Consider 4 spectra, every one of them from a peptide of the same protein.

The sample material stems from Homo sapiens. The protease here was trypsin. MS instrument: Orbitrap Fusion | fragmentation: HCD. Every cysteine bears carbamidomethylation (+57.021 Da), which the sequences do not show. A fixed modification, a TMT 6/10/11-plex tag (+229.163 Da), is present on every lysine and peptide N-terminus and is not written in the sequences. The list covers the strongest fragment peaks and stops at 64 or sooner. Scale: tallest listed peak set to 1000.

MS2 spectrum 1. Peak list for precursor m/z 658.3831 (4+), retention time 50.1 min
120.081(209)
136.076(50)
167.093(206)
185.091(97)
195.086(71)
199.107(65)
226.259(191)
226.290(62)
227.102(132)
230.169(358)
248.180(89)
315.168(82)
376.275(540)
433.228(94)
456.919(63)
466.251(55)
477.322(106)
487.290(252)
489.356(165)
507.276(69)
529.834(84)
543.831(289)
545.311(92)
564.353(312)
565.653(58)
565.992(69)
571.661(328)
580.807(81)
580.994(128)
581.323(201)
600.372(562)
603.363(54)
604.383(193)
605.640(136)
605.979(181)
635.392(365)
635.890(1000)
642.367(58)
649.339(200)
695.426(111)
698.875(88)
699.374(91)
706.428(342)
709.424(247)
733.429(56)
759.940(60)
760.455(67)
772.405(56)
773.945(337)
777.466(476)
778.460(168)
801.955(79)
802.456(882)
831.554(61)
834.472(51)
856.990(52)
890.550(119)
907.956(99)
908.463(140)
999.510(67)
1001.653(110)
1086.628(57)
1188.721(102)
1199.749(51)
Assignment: EKQEILAFEGHLAAASTK
Match confidence: 0.99
Labelled peaks:
120.081(209) [imm(F)]
136.076(50) [?]
167.093(206) [GH-CO internal]
185.091(97) [?]
195.086(71) [GH internal]
199.107(65) [?]
226.259(191) [?]
226.290(62) [?]
227.102(132) [?]
230.169(358) [whole tag]
248.180(89) [?]
315.168(82) [?]
376.275(540) [y1]
433.228(94) [?]
456.919(63) [?]
466.251(55) [?]
477.322(106) [y2]
487.290(252) [b4^2+]
489.356(165) [?]
507.276(69) [?]
529.834(84) [?]
543.831(289) [b5^2+]
545.311(92) [?]
564.353(312) [y3]
565.653(58) [?]
565.992(69) [?]
571.661(328) [?]
580.807(81) [?]
580.994(128) [b11^3+]
581.323(201) [?]
600.372(562) [b6^2+]
603.363(54) [?]
604.383(193) [?]
605.640(136) [?]
605.979(181) [?]
635.392(365) [y4]
635.890(1000) [b7^2+]
642.367(58) [b13^3+]
649.339(200) [?]
695.426(111) [?]
698.875(88) [?]
699.374(91) [?]
706.428(342) [y5]
709.424(247) [b8^2+]
733.429(56) [?]
759.940(60) [?]
760.455(67) [?]
772.405(56) [?]
773.945(337) [b9^2+]
777.466(476) [y6]
778.460(168) [?]
801.955(79) [?]
802.456(882) [b10^2+]
831.554(61) [?]
834.472(51) [?]
856.990(52) [?]
890.550(119) [y7]
907.956(99) [?]
908.463(140) [?]
999.510(67) [?]
1001.653(110) [?]
1086.628(57) [?]
1188.721(102) [?]
1199.749(51) [?]

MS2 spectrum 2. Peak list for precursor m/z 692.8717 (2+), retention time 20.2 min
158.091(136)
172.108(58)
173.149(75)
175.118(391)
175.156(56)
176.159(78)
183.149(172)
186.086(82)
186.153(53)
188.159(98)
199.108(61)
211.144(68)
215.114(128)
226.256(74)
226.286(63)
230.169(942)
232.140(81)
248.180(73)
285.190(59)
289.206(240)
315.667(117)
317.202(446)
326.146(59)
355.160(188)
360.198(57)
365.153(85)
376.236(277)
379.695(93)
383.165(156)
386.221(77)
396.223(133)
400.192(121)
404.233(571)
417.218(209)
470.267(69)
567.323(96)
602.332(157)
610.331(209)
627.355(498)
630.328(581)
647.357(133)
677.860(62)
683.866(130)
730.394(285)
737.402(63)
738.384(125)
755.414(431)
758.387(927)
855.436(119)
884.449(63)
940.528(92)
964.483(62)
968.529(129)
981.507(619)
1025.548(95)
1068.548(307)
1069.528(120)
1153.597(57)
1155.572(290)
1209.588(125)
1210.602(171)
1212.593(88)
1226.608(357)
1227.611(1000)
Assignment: SSPEQPIGQGR
Match confidence: 0.99
Labelled peaks:
158.091(136) [y1-NH3]
172.108(58) [?]
173.149(75) [?]
175.118(391) [y1]
175.156(56) [?]
176.159(78) [?]
183.149(172) [PI-CO internal]
186.086(82) [GQ internal]
186.153(53) [?]
188.159(98) [?]
199.108(61) [?]
211.144(68) [PI internal]
215.114(128) [y2-NH3]
226.256(74) [?]
226.286(63) [?]
230.169(942) [whole tag]
232.140(81) [y2]
248.180(73) [?]
285.190(59) [?]
289.206(240) [a1]
315.667(117) [?]
317.202(446) [b1]
326.146(59) [?]
355.160(188) [PEQ internal]
360.198(57) [y3]
365.153(85) [?]
376.236(277) [a2]
379.695(93) [?]
383.165(156) [?]
386.221(77) [b2-H2O]
396.223(133) [QPIG internal]
400.192(121) [y4-NH3]
404.233(571) [b2]
417.218(209) [y4]
470.267(69) [?]
567.323(96) [?]
602.332(157) [a4]
610.331(209) [y6-NH3]
627.355(498) [y6]
630.328(581) [b4]
647.357(133) [?]
677.860(62) [?]
683.866(130) [p-H2O^2+]
730.394(285) [a5]
737.402(63) [?]
738.384(125) [y7-NH3]
755.414(431) [y7]
758.387(927) [b5]
855.436(119) [b6]
884.449(63) [y8]
940.528(92) [a7]
964.483(62) [y9-NH3]
968.529(129) [b7]
981.507(619) [y9]
1025.548(95) [b8]
1068.548(307) [y10]
1069.528(120) [?]
1153.597(57) [b9]
1155.572(290) [?]
1209.588(125) [?]
1210.602(171) [?]
1212.593(88) [?]
1226.608(357) [?]
1227.611(1000) [?]

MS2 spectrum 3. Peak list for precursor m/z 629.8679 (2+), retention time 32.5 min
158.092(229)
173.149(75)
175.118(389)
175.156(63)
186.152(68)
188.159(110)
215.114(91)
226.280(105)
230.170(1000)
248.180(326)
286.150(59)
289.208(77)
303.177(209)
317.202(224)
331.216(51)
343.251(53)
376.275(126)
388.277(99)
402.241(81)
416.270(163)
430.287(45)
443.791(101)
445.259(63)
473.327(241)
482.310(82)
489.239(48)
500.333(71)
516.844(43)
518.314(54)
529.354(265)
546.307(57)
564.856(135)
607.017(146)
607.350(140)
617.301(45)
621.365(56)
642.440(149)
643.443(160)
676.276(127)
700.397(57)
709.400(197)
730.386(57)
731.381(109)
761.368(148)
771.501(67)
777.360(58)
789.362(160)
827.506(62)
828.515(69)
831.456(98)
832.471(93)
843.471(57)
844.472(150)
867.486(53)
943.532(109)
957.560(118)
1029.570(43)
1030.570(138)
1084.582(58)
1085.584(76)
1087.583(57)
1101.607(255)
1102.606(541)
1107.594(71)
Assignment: SVLLQGEAGR
Match confidence: 0.99
Labelled peaks:
158.092(229) [y1-NH3]
173.149(75) [?]
175.118(389) [y1]
175.156(63) [?]
186.152(68) [?]
188.159(110) [?]
215.114(91) [y2-NH3]
226.280(105) [?]
230.170(1000) [whole tag]
248.180(326) [?]
286.150(59) [y3-NH3]
289.208(77) [a1]
303.177(209) [y3]
317.202(224) [b1]
331.216(51) [?]
343.251(53) [?]
376.275(126) [?]
388.277(99) [a2]
402.241(81) [?]
416.270(163) [b2]
430.287(45) [?]
443.791(101) [?]
445.259(63) [?]
473.327(241) [?]
482.310(82) [?]
489.239(48) [y5]
500.333(71) [?]
516.844(43) [?]
518.314(54) [?]
529.354(265) [b3]
546.307(57) [?]
564.856(135) [?]
607.017(146) [?]
607.350(140) [?]
617.301(45) [y6]
621.365(56) [p-NH3^2+]
642.440(149) [b4]
643.443(160) [?]
676.276(127) [?]
700.397(57) [?]
709.400(197) [?]
730.386(57) [y7]
731.381(109) [?]
761.368(148) [?]
771.501(67) [?]
777.360(58) [?]
789.362(160) [?]
827.506(62) [b6]
828.515(69) [?]
831.456(98) [?]
832.471(93) [?]
843.471(57) [y8]
844.472(150) [?]
867.486(53) [?]
943.532(109) [?]
957.560(118) [?]
1029.570(43) [?]
1030.570(138) [?]
1084.582(58) [?]
1085.584(76) [?]
1087.583(57) [?]
1101.607(255) [?]
1102.606(541) [?]
1107.594(71) [?]

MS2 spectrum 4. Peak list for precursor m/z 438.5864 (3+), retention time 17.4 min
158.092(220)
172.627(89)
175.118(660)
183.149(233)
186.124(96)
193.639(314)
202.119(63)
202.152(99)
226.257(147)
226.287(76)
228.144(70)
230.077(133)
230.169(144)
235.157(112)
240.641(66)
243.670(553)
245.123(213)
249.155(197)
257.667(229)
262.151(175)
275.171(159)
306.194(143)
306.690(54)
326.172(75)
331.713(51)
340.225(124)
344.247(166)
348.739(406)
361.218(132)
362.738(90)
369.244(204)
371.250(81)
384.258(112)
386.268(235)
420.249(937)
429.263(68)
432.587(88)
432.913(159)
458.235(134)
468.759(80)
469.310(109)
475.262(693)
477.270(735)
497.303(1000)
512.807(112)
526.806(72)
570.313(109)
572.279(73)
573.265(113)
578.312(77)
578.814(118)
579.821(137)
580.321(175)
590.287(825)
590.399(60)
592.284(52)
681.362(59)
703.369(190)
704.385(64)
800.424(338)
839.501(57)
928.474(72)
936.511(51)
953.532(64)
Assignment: RQPIDNVSR
Match confidence: 0.99
Labelled peaks:
158.092(220) [y1-NH3]
172.627(89) [?]
175.118(660) [y1]
183.149(233) [?]
186.124(96) [?]
193.639(314) [b1^2+]
202.119(63) [?]
202.152(99) [?]
226.257(147) [?]
226.287(76) [?]
228.144(70) [?]
230.077(133) [DN internal]
230.169(144) [whole tag]
235.157(112) [?]
240.641(66) [?]
243.670(553) [?]
245.123(213) [y2-NH3]
249.155(197) [b2-NH3^2+]
257.667(229) [b2^2+]
262.151(175) [y2]
275.171(159) [?]
306.194(143) [b3^2+]
306.690(54) [?]
326.172(75) [PID internal]
331.713(51) [?]
340.225(124) [?]
344.247(166) [?]
348.739(406) [?]
361.218(132) [y3]
362.738(90) [b4^2+]
369.244(204) [?]
371.250(81) [?]
384.258(112) [?]
386.268(235) [b1]
420.249(937) [b5^2+]
429.263(68) [?]
432.587(88) [p-H2O^3+]
432.913(159) [p-NH3^3+]
458.235(134) [y4-NH3]
468.759(80) [b6-NH3^2+]
469.310(109) [?]
475.262(693) [y4]
477.270(735) [b6^2+]
497.303(1000) [b2-NH3]
512.807(112) [?]
526.806(72) [b7^2+]
570.313(109) [?]
572.279(73) [y5-H2O]
573.265(113) [y5-NH3]
578.312(77) [?]
578.814(118) [?]
579.821(137) [?]
580.321(175) [?]
590.287(825) [y5]
590.399(60) [?]
592.284(52) [?]
681.362(59) [?]
703.369(190) [y6]
704.385(64) [?]
800.424(338) [y7]
839.501(57) [?]
928.474(72) [y8]
936.511(51) [b6-NH3]
953.532(64) [b6]

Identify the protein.
Integrator complex subunit 1 (INTS1, Q8N201).